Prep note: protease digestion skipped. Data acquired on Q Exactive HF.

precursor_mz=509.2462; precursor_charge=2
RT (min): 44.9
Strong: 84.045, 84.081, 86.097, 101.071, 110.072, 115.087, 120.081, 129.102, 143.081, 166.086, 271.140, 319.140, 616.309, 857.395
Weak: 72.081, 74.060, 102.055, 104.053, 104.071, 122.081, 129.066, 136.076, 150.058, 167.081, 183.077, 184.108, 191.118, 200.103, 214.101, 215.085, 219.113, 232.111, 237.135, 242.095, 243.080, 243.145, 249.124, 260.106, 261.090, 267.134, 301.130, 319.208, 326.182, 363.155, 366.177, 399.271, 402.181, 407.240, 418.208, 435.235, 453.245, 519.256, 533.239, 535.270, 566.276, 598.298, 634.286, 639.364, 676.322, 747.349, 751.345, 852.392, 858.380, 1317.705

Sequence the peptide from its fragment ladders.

Precursor record: m/z 509.2462 | charge 2+ | neutral mass 1016.478 Da.

y ions read from the C-terminal end; the starting point is water plus a proton (19.018):
y2 319.140: +300.122 = a gap that fits H + Y, or N + W (order open)
y3 418.208: +99.068 = V
y4 519.256: +101.048 = T
y5 616.309: +97.053 = P
y6 747.349: +131.040 = M
Gap between the last y ion and the whole peptide (MH+): 270.14 = a gap that fits N + R (order open)

We read the b series from the N-terminus, starting from a proton (1.007):
b2 143.081: +142.074 = possibly A + A
b3 271.140: +128.059 = Q
b4 402.181: +131.041 = M

Combined: [142.074 Da]QMPTV[300.122 Da]. These steps give only the mass of each gap.

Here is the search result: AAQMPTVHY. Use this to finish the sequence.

AA accounts for the 142.074 gap (calc. 142.074).
HY accounts for the 300.122 gap (calc. 300.122).
The whole peptide comes to 1016.475 Da, against 1016.478 measured.

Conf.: near certain, 99%
Fragment ions:
- 72.081: immonium V
- 74.060: immonium T
- 84.045: immonium Q-NH3
- 101.071: immonium Q
- 104.053: immonium M
- 110.072: immonium H
- 115.087: a2
- 136.076: immonium Y
- 143.081: b2
- 200.103: int AQ
- 232.111: int QM-CO
- 237.135: int VH
- 243.145: a3
- 260.106: int QM
- 271.140: b3
- 301.130: y2-H2O
- 319.140: y2
- 402.181: b4
- 418.208: y3
- 435.235: int PTVH
- 519.256: y4
- 598.298: y5-H2O
- 616.309: y5
- 747.349: y6
- 857.395: y7-H2O
- 858.380: y7-NH3